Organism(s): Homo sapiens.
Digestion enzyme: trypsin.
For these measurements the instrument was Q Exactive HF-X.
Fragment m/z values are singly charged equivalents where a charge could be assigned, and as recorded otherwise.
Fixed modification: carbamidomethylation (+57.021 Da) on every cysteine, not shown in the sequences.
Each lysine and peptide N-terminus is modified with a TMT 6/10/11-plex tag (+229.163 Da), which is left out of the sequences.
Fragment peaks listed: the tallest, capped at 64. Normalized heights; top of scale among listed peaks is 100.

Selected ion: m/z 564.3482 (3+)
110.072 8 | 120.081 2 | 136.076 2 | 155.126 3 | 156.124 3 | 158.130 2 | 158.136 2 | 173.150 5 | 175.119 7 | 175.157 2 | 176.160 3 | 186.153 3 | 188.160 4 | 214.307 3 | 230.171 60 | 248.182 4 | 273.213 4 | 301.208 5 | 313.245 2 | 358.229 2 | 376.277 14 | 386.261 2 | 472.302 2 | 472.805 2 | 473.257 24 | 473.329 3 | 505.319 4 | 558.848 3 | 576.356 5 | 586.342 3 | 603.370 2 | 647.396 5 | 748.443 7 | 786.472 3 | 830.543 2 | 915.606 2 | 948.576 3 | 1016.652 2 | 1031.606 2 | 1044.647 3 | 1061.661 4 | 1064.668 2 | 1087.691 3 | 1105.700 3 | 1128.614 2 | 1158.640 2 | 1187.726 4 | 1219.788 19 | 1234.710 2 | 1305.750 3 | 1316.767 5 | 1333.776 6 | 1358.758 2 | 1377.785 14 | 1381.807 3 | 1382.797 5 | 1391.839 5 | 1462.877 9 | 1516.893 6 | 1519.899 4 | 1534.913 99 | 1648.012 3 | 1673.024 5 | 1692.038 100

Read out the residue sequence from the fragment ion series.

In neutral form, the 3+ precursor at m/z 564.3482 has a mass of 1690.023 Da.

Reading from the C-terminal end, the y series starts at water plus a proton (19.018):
y1 376.277: +357.259 = K(+229.16)
y2 505.319: +129.042 = E
y3 576.356: +71.037 = A
y4 647.396: +71.040 = A
y5 748.443: +101.047 = T
y6 1105.700: +357.257 = K(+229.16)
Remaining mass between the last y ion and MH+: 585.33 = a gap, not read here

b series | from N-terminus | start H+ (1.007):
b1 301.208: +300.201 = A with the terminal +229.16
b2 358.229: +57.021 = G
b3 473.257: +115.028 = D
b4 586.342: +113.085 = L/I
b6 1044.647: +458.305 = a gap that could be K(+229.16) + T

With a calculated mass of 1690.023 Da, AGDIKTAAEK is the matched peptide. Note that the steps do not separate L from I.

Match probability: 99%
Fragment assignments:
y1 376.277
y2 505.319
y3 576.356
y4 647.396
y5 748.443
y6 1105.700
b1 301.208
b2 358.229
b3 473.257
b4 586.342
b5(2+) 472.302
b6 1044.647
y6-H2O 1087.691
a1 273.213
a6 1016.652
intact tag 230.171
b5(2+) 13C 472.805